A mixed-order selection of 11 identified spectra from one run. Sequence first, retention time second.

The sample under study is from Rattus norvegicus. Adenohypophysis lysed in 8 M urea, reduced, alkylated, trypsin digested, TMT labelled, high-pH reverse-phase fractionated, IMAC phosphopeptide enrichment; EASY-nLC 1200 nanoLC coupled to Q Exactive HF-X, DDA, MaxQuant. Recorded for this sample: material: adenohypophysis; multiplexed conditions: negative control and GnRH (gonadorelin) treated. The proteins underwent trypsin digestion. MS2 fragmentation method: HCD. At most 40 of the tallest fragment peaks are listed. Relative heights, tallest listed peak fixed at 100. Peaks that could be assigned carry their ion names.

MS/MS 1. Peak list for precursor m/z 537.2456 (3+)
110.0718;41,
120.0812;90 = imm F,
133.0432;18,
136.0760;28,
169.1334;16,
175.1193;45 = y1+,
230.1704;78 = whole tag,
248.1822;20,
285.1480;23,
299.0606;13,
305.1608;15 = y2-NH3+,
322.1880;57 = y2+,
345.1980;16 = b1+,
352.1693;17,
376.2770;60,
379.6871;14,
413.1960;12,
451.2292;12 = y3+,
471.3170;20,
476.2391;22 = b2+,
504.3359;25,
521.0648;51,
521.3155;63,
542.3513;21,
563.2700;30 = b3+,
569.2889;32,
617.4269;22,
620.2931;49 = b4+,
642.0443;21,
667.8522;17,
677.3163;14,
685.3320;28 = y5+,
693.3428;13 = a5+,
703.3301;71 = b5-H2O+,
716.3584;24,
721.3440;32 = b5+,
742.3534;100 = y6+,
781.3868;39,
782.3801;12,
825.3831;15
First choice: (+229.16)-DMSGTM(+15.99)GFSEFR
Confidence: 0.99
Alternative assignments: none
Retention time: 35.1 min

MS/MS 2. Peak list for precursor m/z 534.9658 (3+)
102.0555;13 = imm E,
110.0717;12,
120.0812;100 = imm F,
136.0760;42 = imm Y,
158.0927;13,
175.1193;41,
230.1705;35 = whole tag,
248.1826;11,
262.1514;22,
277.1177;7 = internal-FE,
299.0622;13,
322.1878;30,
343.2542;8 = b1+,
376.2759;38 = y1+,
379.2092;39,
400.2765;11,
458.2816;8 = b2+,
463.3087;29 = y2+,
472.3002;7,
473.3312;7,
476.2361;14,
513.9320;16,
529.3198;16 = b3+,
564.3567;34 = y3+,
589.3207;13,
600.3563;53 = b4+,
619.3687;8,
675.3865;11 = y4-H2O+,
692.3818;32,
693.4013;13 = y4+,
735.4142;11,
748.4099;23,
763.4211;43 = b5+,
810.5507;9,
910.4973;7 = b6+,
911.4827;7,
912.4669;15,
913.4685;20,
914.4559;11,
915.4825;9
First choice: (+229.16)-IDAAYFETSK(+229.16)
Confidence: 0.99
Alternative assignments: none
Retention time: 42.9 min

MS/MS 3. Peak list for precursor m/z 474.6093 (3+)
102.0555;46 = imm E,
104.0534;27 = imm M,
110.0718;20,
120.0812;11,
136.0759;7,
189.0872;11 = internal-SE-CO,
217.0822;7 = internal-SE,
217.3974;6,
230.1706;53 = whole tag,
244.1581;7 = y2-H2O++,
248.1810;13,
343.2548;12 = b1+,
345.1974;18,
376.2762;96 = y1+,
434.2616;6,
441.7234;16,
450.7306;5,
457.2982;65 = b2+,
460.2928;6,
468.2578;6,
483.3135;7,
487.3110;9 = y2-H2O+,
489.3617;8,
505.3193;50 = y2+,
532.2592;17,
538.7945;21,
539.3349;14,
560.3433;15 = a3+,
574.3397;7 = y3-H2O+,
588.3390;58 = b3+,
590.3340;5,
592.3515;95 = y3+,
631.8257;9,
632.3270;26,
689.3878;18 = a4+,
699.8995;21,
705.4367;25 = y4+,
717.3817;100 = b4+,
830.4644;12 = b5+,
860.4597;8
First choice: (+229.16)-LNMELSEK(+229.16)
Confidence: 0.99
Alternative assignments: none
Retention time: 38.7 min

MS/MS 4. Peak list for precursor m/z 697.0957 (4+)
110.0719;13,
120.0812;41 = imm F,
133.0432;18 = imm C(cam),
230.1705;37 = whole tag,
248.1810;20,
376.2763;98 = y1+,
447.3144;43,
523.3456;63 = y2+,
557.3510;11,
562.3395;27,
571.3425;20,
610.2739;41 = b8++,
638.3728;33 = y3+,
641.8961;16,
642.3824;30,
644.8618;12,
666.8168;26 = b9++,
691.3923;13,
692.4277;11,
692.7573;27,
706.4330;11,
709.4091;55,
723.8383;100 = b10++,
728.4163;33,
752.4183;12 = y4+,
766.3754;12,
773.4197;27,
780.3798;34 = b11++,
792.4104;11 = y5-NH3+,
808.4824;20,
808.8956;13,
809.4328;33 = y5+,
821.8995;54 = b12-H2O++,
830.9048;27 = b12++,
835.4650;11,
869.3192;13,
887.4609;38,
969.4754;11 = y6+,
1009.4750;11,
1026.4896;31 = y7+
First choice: (+229.16)-DRVPDSC(+57.02)C(+57.02)INITVGC(+57.02)GNDFK(+229.16)
Confidence: 0.99
Alternative assignments: none
Retention time: 39.6 min

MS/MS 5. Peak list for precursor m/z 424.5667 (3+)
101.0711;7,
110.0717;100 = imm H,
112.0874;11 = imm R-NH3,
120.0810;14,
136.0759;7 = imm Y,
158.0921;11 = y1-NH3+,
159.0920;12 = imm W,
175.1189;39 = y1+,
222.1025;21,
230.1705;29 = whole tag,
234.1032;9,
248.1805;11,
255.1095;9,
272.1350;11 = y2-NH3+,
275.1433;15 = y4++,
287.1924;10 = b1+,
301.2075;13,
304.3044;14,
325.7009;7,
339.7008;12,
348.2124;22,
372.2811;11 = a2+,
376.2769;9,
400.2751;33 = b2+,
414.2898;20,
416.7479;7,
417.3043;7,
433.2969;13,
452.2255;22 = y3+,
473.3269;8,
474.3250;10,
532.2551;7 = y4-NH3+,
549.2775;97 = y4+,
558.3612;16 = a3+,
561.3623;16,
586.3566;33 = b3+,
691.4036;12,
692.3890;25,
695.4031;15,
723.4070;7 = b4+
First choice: (+229.16)-GLWHPYNR
Confidence: 0.99
Alternative assignments: none
Retention time: 25.4 min

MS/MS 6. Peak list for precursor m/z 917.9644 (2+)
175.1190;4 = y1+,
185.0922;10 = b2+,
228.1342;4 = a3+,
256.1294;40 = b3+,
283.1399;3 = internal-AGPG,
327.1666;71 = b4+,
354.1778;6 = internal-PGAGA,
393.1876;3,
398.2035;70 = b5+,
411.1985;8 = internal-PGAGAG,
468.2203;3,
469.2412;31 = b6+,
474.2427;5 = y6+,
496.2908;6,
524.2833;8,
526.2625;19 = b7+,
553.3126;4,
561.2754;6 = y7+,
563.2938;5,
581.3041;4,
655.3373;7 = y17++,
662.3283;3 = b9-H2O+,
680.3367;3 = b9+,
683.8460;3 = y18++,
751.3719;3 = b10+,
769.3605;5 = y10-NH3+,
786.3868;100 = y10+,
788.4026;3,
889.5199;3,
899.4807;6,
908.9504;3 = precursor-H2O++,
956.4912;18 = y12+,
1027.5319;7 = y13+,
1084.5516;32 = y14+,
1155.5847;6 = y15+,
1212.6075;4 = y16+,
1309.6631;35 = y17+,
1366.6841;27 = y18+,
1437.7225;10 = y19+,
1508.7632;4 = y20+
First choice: (+42.01)-AAAAAAGPGAGAGIPGASGGGGAR
Confidence: 0.99
Alternative assignments: none
Retention time: 29.2 min

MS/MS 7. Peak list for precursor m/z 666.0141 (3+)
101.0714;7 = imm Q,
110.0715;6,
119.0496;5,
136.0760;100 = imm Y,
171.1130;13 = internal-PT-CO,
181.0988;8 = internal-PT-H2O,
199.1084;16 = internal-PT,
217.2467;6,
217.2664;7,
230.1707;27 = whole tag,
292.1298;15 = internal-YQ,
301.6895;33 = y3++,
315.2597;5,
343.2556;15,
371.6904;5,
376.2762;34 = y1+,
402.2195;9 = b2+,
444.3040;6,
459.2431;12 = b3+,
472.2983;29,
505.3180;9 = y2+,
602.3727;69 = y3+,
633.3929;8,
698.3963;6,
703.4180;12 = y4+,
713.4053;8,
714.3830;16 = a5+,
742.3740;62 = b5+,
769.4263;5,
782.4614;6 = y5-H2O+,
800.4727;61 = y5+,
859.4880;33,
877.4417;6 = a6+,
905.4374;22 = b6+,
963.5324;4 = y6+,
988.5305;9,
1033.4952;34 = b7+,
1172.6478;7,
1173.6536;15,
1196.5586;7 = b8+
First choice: (+229.16)-GDGPWYQYPTPEK(+229.16)
Confidence: 0.99
Alternative assignments: none
Retention time: 40.2 min

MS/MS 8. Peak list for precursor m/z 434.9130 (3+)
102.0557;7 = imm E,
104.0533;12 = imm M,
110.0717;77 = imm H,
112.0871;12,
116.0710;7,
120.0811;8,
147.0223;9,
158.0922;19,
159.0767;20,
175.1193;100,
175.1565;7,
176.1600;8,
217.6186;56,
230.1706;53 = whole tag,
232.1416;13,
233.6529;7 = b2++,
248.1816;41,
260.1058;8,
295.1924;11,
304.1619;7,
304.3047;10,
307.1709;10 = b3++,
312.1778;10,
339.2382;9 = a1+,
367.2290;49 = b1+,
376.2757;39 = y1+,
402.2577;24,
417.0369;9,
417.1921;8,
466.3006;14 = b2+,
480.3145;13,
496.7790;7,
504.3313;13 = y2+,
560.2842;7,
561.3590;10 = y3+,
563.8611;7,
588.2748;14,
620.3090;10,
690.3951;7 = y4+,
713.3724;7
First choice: (+229.16)-HVM(+15.99)EGQK(+229.16)
Confidence: 0.99
Alternative assignments: none
Retention time: 9.4 min

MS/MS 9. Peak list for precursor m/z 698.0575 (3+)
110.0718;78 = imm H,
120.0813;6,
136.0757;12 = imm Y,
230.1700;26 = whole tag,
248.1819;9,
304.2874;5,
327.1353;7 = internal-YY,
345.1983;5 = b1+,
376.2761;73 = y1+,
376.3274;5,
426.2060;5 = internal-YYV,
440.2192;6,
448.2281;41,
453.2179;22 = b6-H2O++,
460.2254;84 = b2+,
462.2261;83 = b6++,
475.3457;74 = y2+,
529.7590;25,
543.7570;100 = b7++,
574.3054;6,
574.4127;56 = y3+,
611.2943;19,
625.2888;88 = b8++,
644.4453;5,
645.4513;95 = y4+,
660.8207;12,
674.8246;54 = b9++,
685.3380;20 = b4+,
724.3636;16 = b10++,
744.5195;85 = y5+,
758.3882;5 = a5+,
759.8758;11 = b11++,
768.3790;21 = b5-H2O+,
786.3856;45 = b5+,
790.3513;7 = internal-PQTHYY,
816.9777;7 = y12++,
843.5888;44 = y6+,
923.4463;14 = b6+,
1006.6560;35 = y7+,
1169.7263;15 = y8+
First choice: (+229.16)-DDPQTHYYVVAVVK(+229.16)
Confidence: 0.99
Alternative assignments: none
Retention time: 38.7 min

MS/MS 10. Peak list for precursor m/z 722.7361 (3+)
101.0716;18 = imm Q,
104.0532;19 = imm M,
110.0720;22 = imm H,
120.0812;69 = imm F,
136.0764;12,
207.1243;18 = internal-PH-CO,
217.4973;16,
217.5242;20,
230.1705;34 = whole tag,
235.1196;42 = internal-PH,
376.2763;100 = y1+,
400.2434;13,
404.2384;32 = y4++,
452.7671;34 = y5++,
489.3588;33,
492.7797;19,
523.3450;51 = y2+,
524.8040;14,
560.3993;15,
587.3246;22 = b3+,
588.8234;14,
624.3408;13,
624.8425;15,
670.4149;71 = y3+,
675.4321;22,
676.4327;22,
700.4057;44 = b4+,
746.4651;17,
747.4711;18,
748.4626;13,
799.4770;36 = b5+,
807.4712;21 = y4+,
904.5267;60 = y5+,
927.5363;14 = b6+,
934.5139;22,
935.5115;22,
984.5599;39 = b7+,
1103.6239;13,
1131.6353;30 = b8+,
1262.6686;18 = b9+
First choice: (+229.16)-DLELVQGFMPHFFK(+229.16)
Confidence: 0.99
Alternative assignments: none
Retention time: 53.1 min

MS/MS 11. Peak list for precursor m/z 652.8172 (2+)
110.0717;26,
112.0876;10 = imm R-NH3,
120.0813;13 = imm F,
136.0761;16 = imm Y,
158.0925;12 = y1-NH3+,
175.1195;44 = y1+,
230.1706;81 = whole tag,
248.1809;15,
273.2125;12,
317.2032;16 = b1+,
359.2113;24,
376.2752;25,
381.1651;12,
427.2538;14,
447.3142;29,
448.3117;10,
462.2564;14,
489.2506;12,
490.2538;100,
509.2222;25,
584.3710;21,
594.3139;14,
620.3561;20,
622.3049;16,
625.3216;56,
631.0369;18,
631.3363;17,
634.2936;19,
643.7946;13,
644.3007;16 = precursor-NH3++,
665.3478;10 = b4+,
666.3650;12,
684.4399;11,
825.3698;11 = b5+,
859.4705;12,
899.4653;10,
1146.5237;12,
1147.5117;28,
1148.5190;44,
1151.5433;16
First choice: (+229.16)-SANYC(+57.02)FASR
Confidence: 0.99
Alternative assignments: none
Retention time: 22.2 min